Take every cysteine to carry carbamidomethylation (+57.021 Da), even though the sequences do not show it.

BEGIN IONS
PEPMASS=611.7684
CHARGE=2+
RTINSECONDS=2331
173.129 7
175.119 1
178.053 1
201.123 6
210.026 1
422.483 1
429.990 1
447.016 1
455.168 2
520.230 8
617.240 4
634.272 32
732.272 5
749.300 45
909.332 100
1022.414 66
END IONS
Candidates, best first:
1. SLLCDNGQCR	0.99
Calculated monoisotopic mass: 1221.5230 Da | Explained intensity: 96% | Bonds covered: 6 of 9 | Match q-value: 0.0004 | From protein: Fibrillin-1 (FBN1, P35555) | Measured neutral mass: 1221.522 Da | Specificity: one end was not made by the enzyme
Assignments: a2 at 173.13 | y1 at 175.12 | b2 at 201.12 | y7^2 at 455.17 | y4 at 520.23 | y5 at 634.27 | y6-NH3 at 732.27 | y6 at 749.30 | y7 at 909.33 | y8 at 1022.41

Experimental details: Organism(s): Homo sapiens. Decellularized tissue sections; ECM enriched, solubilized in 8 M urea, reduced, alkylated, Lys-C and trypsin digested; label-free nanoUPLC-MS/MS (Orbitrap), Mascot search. Experimental condition: clinical group: ovarian cancer metastasis; extract: ECM enrichment, urea solubilization, trypsin digest. The peptides result from digestion with trypsin. MS/MS acquired on Q Exactive.